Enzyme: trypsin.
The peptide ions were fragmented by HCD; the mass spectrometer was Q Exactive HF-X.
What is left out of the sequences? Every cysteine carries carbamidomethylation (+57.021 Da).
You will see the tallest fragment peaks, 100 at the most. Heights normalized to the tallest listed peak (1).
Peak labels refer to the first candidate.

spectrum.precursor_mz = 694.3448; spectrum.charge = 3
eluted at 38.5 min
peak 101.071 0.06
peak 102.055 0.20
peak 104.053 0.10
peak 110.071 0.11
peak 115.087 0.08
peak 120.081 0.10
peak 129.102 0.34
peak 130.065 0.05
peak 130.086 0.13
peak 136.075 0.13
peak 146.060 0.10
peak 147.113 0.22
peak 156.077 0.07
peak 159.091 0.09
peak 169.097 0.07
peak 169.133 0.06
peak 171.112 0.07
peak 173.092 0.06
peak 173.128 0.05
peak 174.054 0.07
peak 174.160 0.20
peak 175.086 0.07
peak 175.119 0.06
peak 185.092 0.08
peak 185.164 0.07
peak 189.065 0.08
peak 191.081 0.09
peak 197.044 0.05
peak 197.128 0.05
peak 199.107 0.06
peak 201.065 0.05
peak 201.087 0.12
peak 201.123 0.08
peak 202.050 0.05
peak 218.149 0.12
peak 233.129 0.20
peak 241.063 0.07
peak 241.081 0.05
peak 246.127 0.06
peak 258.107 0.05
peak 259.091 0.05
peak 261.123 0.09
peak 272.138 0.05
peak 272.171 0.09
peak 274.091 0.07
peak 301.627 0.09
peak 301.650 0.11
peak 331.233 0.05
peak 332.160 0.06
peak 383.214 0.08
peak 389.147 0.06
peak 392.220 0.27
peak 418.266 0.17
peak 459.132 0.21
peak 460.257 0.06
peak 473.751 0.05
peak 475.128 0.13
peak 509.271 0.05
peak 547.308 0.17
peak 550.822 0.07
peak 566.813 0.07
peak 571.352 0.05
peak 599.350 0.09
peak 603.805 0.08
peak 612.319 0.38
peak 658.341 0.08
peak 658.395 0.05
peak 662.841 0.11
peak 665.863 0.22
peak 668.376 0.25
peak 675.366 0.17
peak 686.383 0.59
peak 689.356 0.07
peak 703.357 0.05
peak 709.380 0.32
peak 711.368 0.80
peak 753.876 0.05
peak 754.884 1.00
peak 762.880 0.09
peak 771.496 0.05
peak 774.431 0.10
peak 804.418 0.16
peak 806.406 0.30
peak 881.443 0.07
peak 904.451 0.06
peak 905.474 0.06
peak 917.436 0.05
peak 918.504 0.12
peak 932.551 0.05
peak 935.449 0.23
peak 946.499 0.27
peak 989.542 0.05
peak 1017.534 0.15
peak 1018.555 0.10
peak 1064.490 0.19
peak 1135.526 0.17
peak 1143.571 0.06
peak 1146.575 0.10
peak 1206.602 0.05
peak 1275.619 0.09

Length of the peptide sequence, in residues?
Residues: 18.

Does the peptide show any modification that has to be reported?
No reportable modification.

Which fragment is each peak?
y1 = 147.113; y2 = 218.149; y3 = 331.233; y4 = 418.266; y5 = 547.308; y6 = 675.366; y7 = 806.406; y8 = 935.449; y9 = 1064.490; y10 = 1135.526; b5 = 599.350; b6 = 686.383; b7++ = 392.220; b8 = 946.499; b8++ = 473.751; b9 = 1017.534; b9++ = 509.271; b10 = 1146.575; b11 = 1275.619; y1-H2O = 129.102; y1-NH3 = 130.086; y2-NH3 = 201.123; y6-NH3 = 658.341; y8-H2O = 917.436; b6-H2O = 668.376; b7-H2O++ = 383.214; a5 = 571.352; a8 = 918.504; a9 = 989.542; int. PYA = 332.160; int. EMQ = 389.147; Q immonium = 101.071; E immonium = 102.055; M immonium = 104.053; Y immonium = 136.075

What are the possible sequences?
1. LRESLSPYAEEMQESLAK	very high, 99%

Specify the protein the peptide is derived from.
Apolipoprotein A-IV (apoa4.S, Q6P7H6), residues 219 to 236 (other genes whose proteins hold it: 1).

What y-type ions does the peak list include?
y1, y2, y3, y4, y5, y6, y7, y8, y9 and y10.

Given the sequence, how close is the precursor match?
The mass error is -1.0 ppm, as the calculated m/z is 694.3455.

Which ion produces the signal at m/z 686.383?
The peak at m/z 686.383 is assigned to b6, which represents the first 6 residues (LRESLS), charge 1+.